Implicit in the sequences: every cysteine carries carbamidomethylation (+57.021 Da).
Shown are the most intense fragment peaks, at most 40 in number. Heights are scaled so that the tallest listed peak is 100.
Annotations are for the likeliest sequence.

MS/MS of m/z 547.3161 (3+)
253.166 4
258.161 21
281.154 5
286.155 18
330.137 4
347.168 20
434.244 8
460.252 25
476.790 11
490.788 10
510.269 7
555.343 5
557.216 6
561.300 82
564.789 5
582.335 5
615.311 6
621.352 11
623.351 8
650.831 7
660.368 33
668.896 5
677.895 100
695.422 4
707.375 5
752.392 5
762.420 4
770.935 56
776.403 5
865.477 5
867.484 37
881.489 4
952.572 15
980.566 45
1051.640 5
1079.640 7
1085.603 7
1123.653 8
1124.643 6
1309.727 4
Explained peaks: 258.161 (a2); 281.154 (y5++); 286.155 (b2); 347.168 (y3); 434.244 (b8++); 460.252 (y4); 490.788 (b9++); 555.343 (b4); 561.300 (y5); 582.335 (b11-NH3++); 621.352 (y12++); 660.368 (y6); 677.895 (y13++); 762.420 (y14-NH3++); 770.935 (y14++); 867.484 (b8); 952.572 (a9); 980.566 (b9); 1051.640 (a10); 1079.640 (b10); 1085.603 (y11)
Best hit: VWIRPGTGLVTIN(+0.98)GR - probable, 85%
Theoretical neutral mass: 1638.9206 Da
Precursor mass error: +3.6 ppm
Matched intensity: 83%
Bonds covered: 9 of 14

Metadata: Source organism: Myxococcus xanthus DK 1622. Experimental condition: strain: DK1622 background; material: cells. Protein digestion was performed with trypsin. Fragmentation by HCD; spectra measured on Orbitrap Exploris 480.